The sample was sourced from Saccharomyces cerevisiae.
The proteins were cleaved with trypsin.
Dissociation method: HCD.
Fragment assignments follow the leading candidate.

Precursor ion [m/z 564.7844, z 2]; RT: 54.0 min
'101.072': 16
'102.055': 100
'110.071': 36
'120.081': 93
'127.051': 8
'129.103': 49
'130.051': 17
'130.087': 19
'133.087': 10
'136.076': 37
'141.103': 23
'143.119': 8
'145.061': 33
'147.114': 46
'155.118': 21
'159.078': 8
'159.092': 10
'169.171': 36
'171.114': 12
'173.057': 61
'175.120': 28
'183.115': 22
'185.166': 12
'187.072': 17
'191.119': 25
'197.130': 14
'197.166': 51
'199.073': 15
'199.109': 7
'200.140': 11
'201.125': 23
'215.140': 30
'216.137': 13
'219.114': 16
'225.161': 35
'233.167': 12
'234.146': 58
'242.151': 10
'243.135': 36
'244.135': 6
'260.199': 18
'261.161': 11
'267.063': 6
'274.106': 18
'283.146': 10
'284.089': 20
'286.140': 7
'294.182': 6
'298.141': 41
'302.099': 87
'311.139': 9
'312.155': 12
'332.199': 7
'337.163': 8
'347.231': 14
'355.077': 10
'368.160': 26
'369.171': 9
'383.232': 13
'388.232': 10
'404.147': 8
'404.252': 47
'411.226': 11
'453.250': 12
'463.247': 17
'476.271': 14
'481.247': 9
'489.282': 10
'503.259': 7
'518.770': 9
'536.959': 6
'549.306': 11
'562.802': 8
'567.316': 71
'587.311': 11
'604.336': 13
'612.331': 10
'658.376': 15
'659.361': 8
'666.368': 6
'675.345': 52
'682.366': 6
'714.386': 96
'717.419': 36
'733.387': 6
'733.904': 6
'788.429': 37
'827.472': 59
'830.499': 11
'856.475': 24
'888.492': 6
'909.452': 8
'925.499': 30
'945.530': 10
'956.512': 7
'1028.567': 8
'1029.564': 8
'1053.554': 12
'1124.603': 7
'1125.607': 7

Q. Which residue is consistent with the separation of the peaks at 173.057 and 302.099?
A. The difference is 129.042, which corresponds to glutamate (E), residue mass 129.043.

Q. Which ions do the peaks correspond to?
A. 147.114 (y1 +K); 234.146 (y2 +S); 347.231 (y3 +L); 404.252 (y4 +G); 567.316 (y5 +Y); 714.386 (y6 +F); 827.472 (y7 +L); 956.512 (y8 +E); 173.057 (b2 +DG); 302.099 (b3 +E); 129.103 (y1-H2O); 130.087 (y1-NH3); 216.137 (y2-H2O); 549.306 (y5-H2O); 284.089 (b3-H2O); 145.061 (a2); 274.106 (a3); 368.160 (internal FYG); 481.247 (internal LFYG); 102.055 (imm(E)); 120.081 (imm(F)); 136.076 (imm(Y))

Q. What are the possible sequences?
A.
  DGELFYGLSK (99%)

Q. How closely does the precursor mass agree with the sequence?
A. Theory gives m/z 564.7822; the error is then +3.9 ppm.